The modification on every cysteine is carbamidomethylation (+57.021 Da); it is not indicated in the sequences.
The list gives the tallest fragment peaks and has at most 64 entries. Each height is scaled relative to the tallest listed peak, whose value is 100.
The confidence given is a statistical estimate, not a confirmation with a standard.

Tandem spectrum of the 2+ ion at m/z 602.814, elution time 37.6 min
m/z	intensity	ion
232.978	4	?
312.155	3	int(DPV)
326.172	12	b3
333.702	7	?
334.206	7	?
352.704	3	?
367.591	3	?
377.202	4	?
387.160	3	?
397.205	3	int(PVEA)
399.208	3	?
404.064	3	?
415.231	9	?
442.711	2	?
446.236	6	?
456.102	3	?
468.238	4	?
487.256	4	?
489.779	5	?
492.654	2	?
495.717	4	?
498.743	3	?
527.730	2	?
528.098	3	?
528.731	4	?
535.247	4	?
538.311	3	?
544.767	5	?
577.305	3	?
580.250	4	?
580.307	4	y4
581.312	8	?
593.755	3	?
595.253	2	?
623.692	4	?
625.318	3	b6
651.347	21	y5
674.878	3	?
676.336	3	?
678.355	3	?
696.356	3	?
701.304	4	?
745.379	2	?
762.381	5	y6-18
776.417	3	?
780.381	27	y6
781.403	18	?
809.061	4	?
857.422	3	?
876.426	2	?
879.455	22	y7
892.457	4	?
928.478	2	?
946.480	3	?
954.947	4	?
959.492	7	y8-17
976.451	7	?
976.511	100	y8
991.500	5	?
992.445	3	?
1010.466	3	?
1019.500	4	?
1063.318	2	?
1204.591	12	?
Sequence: LDPVEALRYE
P(correct): 0.99
Modifications: none
Explained intensity: 48%
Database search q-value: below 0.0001
From protein: ABC transporter, permease protein (BruAb1_0837, Q57DT0)
Species: Brucella abortus
Order not fixed by the main ion series: L1-D2, L7-E10

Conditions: Organism of origin: Brucella abortus. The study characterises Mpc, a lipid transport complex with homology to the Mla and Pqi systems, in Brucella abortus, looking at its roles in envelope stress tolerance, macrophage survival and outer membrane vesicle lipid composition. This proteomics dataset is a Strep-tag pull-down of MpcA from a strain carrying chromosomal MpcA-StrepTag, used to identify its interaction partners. Recorded for this sample: material: cell lysate; extract: Strep-tag affinity pull-down of MpcA (MagStrep XT beads). Protease for the digest: trypsin. Instrument of acquisition: timsTOF Pro.